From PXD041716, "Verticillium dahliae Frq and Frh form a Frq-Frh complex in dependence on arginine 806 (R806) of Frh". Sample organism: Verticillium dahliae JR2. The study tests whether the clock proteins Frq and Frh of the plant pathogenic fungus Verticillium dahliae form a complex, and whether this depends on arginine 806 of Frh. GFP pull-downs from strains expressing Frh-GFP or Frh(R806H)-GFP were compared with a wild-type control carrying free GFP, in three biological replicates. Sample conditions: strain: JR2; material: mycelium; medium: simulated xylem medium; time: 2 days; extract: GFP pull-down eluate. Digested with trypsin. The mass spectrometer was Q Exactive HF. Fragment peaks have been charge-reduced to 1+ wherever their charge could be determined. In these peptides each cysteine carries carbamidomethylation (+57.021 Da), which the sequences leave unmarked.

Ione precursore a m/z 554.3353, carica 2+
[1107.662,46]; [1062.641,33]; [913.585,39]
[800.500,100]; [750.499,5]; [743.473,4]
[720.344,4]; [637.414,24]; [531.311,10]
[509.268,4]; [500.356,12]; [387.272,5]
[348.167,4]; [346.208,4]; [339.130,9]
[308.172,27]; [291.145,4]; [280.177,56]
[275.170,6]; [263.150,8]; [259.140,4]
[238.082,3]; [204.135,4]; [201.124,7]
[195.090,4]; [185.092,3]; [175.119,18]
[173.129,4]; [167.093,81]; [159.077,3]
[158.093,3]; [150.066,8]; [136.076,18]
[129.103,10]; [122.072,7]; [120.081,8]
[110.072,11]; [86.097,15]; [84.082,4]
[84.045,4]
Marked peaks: {"84.045": "a1", "86.097": "L/I immonium", "158.093": "y1-17", "175.119": "y1", "1107.662": "precursor"}
Top candidate: (pyro)-QLRPGALTLR, toss-up, 60%